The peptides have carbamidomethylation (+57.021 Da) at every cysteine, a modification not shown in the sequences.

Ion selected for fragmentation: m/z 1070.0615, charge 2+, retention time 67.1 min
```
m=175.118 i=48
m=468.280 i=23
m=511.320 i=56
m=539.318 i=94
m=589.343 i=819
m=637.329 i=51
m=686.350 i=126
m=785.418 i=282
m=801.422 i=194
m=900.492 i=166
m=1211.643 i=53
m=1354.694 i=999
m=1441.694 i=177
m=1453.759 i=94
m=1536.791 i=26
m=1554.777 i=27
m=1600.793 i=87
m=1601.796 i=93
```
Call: APLTGVM[Oxidation]VPIEDVPDPVFAR
How sure: 0.90
Molecular formula: C97H155N23O29S | Share of listed intensity explained: 91% | Observed mass: 2138.108 Da | Order taken from the database: A1-V6, P9-D12, P14-D15, P16-A19
Fragment matches:
y1	175.118
internal PLTGV	468.280
a6	511.320
b6	539.318
y5	589.343
b7	686.350
b8	785.418
y7	801.422
y8	900.492
y12	1354.694
y13	1453.759
y14-CH4SO	1536.791
y14	1600.793
y14 isotope	1601.796

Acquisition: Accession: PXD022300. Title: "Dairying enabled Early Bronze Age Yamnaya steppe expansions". The sample: organism: Homo sapiens; material: dental calculus (ancient). The sample was digested using trypsin. The instrument was Q Exactive HF.